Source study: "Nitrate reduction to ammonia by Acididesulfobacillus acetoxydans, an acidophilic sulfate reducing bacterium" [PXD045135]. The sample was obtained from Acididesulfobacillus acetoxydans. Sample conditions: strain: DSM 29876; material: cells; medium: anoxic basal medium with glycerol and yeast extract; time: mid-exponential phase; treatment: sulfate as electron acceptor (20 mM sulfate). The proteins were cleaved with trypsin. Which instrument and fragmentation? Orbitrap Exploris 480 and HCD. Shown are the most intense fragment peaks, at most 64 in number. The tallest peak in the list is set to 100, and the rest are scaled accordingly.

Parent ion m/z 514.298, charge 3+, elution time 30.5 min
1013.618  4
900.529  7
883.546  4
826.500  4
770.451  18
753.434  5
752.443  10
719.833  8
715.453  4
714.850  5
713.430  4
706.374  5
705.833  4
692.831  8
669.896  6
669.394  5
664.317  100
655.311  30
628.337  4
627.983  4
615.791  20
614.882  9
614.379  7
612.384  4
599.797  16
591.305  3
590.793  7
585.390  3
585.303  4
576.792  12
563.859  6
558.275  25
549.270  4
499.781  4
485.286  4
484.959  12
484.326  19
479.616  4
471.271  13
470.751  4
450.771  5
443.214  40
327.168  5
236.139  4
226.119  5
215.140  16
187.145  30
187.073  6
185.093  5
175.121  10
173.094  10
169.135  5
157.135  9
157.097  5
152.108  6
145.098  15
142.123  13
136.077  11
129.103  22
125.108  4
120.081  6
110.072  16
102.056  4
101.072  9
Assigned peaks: 175.121: y_1+ +R | 484.326: y_4+ +PVI | 713.430: y_6+ +QT | 770.451: y_7+ +G | 883.546: y_8+ +I | 187.073: b_2+ +AD | 752.443: y_7-H2O+ | 753.434: y_7-NH3+ | 669.394: y_13-NH3++ | 101.072: imm Q | 669.896: y_13-NH3++ M+1
ID: ADSVTALIGQTPVIR
Reliability: 0.90
Alternatives: nothing close
Modifications: none
Explained intensity: 14%
Bond coverage: 6 of 14
Source protein: Cysteine synthase (DEACI_2343, A0A8S0XBV4)
Position in protein: 7-21
Species: Acididesulfobacillus acetoxydans
Stretches of unproven order: A1-D2, S3-L7, Q10-T11, P12-I14